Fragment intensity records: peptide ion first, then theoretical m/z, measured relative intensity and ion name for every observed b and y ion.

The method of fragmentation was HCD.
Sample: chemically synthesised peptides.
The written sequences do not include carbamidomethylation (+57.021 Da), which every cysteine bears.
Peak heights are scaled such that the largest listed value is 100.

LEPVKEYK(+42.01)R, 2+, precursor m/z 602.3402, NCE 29
    175.119 (1) = y1
    243.134 (8) = b2
    340.187 (1) = b3
    383.216 (6) = y5^2
    432.751 (2) = y6^2
    481.277 (100) = y7^2
    508.288 (4) = y3
    545.798 (4) = y8^2
    637.330 (8) = y4
    765.425 (15) = y5
    864.494 (4) = y6
    961.547 (21) = y7

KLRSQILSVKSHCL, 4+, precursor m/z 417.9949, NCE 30
    132.102 (23) = y1
    292.133 (52) = y2
    307.193 (4) = b5^2
    322.663 (12) = y5^2
    363.735 (23) = b6^2
    372.197 (7) = y6^2
    415.713 (15) = y7^2
    420.277 (26) = b7^2
    429.191 (11) = y3
    459.949 (33) = b12^3
    463.793 (17) = b8^2
    472.255 (12) = y8^2
    476.598 (20) = y12^3
    513.293 (10) = b13^3
    514.292 (100) = y13^3
    516.224 (34) = y4
    528.797 (2) = y9^2
    613.378 (4) = b5
    644.318 (22) = y5
    689.420 (4) = b12^2
    714.393 (4) = y12^2
    726.462 (7) = b6
    743.387 (4) = y6
    830.419 (15) = y7
    839.546 (1) = b7
    943.503 (2) = y8

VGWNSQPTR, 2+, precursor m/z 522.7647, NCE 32
    157.097 (11) = b2
    175.119 (11) = y1
    276.167 (3) = y2
    343.176 (9) = b3
    373.219 (75) = y3
    444.720 (6) = y7^2
    457.219 (6) = b4
    501.278 (20) = y4
    544.251 (2) = b5
    588.310 (67) = y5
    672.310 (1) = b6
    702.353 (100) = y6
    888.432 (19) = y7
    945.454 (60) = y8

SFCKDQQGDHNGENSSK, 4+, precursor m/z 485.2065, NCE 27
    147.113 (2) = y1
    235.108 (7) = b2
    435.220 (2) = y4
    436.696 (3) = y8^2
    515.229 (4) = y14^3
    522.721 (8) = y10^2
    564.262 (1) = y5
    568.573 (100) = y15^3
    586.750 (2) = y11^2
    617.596 (12) = y16^3
    621.284 (4) = y6
    650.779 (2) = y12^2
    708.293 (9) = y13^2
    735.327 (3) = y7
    772.340 (3) = y14^2

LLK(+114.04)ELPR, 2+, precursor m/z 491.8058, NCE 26
    175.119 (7) = y1
    227.175 (21) = b2
    272.172 (43) = y2
    356.224 (2) = b5^2
    378.722 (56) = y5^2
    385.256 (16) = y3
    435.264 (49) = y6^2
    469.313 (24) = b3
    514.298 (55) = y4
    598.356 (8) = b4
    711.440 (11) = b5
    756.436 (100) = y5
    869.520 (17) = y6